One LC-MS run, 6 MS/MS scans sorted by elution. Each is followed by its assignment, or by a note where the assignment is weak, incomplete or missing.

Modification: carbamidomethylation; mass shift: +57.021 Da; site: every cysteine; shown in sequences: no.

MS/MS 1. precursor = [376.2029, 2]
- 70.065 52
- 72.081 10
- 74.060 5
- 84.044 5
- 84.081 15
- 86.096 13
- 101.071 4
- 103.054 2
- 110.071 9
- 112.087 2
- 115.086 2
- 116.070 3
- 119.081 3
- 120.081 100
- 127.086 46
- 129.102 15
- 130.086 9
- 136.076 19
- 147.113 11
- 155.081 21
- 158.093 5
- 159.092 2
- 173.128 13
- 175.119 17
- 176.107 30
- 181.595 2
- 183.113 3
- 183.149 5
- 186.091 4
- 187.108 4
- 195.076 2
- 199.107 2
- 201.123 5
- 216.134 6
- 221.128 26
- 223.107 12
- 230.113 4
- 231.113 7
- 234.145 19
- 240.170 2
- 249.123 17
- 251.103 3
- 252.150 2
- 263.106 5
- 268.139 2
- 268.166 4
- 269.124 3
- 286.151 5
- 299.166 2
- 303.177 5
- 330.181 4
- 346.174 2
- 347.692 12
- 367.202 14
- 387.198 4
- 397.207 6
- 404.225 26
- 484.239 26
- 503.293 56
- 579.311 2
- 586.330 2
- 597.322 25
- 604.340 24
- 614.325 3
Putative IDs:
- GPLSYSK (99%)
Assigned peaks:
mz,ion
70.065,immonium P
84.081,immonium K-NH3
86.096,immonium L/I
127.086,a2
129.102,y1-H2O
130.086,y1-NH3
136.076,immonium Y
147.113,y1
155.081,b2
216.134,y2-H2O
234.145,y2
240.170,a3
268.166,b3
299.166,y5++
347.692,y6++
397.207,y3
484.239,y4
579.311,y5-H2O
597.322,y5

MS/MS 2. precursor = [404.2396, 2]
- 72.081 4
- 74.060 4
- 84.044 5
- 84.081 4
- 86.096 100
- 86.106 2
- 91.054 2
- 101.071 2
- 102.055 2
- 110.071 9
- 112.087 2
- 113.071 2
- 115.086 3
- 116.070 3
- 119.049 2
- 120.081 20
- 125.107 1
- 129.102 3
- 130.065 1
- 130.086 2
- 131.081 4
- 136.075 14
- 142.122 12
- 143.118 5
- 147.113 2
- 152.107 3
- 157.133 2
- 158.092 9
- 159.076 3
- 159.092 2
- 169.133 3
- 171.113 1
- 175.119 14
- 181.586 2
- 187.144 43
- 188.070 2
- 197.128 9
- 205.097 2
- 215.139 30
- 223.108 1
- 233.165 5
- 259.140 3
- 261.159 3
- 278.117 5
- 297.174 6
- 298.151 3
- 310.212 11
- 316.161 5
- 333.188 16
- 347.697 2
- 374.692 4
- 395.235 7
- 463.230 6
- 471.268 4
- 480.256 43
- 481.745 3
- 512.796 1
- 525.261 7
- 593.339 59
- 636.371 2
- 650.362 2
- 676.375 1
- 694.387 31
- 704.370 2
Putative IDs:
- ITIFGTR (99%)
Assigned peaks:
mz,ion
74.060,immonium T
86.096,immonium L/I
112.087,immonium R-NH3
120.081,immonium F
131.081,internal GT-CO
158.092,y1-NH3
159.076,internal GT
175.119,y1
187.144,a2
197.128,b2-H2O
205.097,internal FG
215.139,b2
233.165,internal IF-CO
259.140,y2-NH3
261.159,internal IF
297.174,y5++
310.212,b3-H2O
316.161,y3-NH3
333.188,y3
347.697,y6++
395.235,p-H2O++
463.230,y4-NH3
480.256,y4
593.339,y5
676.375,y6-H2O
694.387,y6

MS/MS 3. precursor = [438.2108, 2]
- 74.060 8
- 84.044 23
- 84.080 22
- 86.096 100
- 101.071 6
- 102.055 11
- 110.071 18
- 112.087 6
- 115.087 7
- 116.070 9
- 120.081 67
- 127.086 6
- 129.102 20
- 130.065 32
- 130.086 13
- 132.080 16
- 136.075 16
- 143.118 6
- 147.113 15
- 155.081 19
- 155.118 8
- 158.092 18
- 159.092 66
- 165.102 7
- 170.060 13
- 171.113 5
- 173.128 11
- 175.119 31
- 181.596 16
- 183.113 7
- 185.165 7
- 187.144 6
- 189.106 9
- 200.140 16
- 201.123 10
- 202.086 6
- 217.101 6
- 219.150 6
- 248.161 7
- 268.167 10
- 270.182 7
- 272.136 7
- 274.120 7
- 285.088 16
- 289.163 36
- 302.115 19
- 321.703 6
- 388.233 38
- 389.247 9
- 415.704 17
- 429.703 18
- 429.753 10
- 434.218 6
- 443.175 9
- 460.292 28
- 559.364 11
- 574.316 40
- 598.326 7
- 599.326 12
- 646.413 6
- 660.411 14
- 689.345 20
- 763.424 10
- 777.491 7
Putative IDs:
- WDWVGGR (99%)
Assigned peaks:
mz,ion
112.087,immonium R-NH3
158.092,y1-NH3
159.092,immonium W
175.119,y1
272.136,y3-NH3
274.120,a2
289.163,y3
302.115,b2
388.233,y4
429.703,p-NH3++
574.316,y5
689.345,y6

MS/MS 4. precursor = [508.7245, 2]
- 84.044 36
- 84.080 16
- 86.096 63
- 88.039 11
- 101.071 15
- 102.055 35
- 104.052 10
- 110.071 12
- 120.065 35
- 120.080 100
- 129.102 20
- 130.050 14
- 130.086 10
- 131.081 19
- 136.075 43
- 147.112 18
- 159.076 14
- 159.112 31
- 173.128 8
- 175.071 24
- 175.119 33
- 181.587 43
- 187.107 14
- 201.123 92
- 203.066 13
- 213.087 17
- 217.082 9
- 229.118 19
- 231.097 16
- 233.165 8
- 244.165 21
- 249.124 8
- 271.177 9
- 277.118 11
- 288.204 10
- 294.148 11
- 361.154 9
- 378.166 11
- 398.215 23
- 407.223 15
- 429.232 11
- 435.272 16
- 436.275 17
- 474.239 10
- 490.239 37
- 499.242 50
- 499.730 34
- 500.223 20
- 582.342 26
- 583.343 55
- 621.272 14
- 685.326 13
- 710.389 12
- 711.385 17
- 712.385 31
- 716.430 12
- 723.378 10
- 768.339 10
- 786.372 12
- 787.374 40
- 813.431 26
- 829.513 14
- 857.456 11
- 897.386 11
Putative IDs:
- MTQIM(ox)FET (75%)
Assigned peaks:
mz,ion
84.044,immonium E-H2O
86.096,immonium L/I
101.071,immonium Q
102.055,y1-H2O
104.052,immonium M
120.065,y1
120.080,immonium F
231.097,y2-H2O
361.154,b3
378.166,y3-H2O
474.239,b4
621.272,b5
768.339,b6
897.386,b7

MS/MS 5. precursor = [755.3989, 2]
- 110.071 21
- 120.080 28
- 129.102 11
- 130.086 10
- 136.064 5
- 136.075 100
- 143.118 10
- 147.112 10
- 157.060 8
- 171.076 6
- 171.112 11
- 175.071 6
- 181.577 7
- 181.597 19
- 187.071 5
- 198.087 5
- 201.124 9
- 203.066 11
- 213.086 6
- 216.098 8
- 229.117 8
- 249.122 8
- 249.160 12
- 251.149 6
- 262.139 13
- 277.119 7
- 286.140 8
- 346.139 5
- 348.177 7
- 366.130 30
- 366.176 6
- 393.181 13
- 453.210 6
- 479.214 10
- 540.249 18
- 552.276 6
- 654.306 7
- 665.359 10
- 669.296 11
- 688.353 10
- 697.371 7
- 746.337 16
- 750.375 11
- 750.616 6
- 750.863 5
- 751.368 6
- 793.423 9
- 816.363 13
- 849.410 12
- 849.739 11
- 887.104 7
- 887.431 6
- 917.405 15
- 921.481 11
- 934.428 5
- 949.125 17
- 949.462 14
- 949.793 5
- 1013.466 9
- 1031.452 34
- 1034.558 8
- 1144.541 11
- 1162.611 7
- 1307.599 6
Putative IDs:
- HLDSVLQQLQTEV (99%)
Assigned peaks:
mz,ion
110.071,immonium H
229.117,y2-H2O
251.149,b2
348.177,y3
366.176,b3
453.210,b4
552.276,b5
665.359,b6
688.353,b12-NH3++
793.423,b7
921.481,b8
1034.558,b9
1162.611,b10

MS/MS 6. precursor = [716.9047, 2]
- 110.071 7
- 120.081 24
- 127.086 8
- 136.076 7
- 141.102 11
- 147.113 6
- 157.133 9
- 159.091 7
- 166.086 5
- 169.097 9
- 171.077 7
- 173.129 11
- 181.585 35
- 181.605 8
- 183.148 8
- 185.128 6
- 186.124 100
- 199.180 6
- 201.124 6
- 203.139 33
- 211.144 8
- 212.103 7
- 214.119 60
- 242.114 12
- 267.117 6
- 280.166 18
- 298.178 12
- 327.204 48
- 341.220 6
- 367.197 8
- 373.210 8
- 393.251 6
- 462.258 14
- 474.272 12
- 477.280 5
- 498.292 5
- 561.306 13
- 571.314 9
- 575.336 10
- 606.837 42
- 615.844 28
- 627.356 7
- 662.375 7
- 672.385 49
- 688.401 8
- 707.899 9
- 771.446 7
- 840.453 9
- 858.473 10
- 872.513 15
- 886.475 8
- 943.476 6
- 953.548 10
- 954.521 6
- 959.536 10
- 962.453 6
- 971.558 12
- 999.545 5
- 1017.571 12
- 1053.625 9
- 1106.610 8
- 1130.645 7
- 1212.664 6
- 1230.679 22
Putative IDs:
- NVIFSPLSISTALA (99%)
Assigned peaks:
mz,ion
120.081,immonium F
173.129,internal LS-CO
183.148,internal PL-CO
185.128,y2-H2O
186.124,a2
201.124,internal LS
203.139,y2
211.144,internal PL
214.119,b2
280.166,internal SPL-H2O
298.178,internal SPL
327.204,b3
373.210,internal ISTA
462.258,y5
474.272,b4
498.292,internal PLSIS
561.306,b5
575.336,y6
662.375,y7
707.899,p-H2O++
771.446,b7
840.453,b8-H2O
858.473,b8
872.513,y9
953.548,b9-H2O
954.521,b9-NH3
959.536,y10
971.558,b9
1106.610,y11
1212.664,b12-H2O
1230.679,b12

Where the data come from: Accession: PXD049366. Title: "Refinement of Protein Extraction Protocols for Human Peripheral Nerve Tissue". Sample source (organism): Homo sapiens. Sample conditions: material: sural nerve tissue, fresh frozen; extract: RIPA buffer then 8 M urea, Bullet Blender; dose: 4700 µg tissue. Cleaved with trypsin. Mass spectrometer Orbitrap Eclipse, fragmentation HCD.